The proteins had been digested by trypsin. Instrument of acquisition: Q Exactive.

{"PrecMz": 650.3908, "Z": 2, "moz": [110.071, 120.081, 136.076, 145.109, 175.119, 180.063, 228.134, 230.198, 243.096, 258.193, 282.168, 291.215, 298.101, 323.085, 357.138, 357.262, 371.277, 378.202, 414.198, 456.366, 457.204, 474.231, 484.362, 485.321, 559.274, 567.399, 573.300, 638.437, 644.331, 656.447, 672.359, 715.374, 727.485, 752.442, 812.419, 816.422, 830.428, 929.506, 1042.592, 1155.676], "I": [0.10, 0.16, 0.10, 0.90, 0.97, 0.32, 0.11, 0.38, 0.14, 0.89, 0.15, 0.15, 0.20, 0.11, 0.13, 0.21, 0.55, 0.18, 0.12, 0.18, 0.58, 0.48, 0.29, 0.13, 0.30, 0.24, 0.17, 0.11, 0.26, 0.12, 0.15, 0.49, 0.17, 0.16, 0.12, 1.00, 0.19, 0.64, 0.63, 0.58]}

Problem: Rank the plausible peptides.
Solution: (+144.10)-LLLTAAVPSDR
Est. probability: 0.99

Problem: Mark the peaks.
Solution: 145.109: cleaved tag | 175.119: y1 | 230.198: a1 | 258.193: b1 | 371.277: b2 | 456.366: a3 | 457.204: y4-NH3 | 474.231: y4 | 484.362: b3 | 567.399: b4-H2O | 573.300: y5 | 638.437: b5-H2O | 644.331: y6 | 656.447: b5 | 715.374: y7 | 727.485: b6 | 816.422: y8 | 929.506: y9 | 1042.592: y10

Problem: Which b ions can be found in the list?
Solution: b1, b2, b3, b5 and b6.

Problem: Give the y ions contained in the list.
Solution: y1, y4, y5, y6, y7, y8, y9 and y10.

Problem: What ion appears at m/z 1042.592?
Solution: Ion y10 is the peak at m/z 1042.592: the last 10 residues (LLTAAVPSDR), charge 1+.

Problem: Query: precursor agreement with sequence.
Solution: We calculate m/z 650.3913, so the error is -0.7 ppm.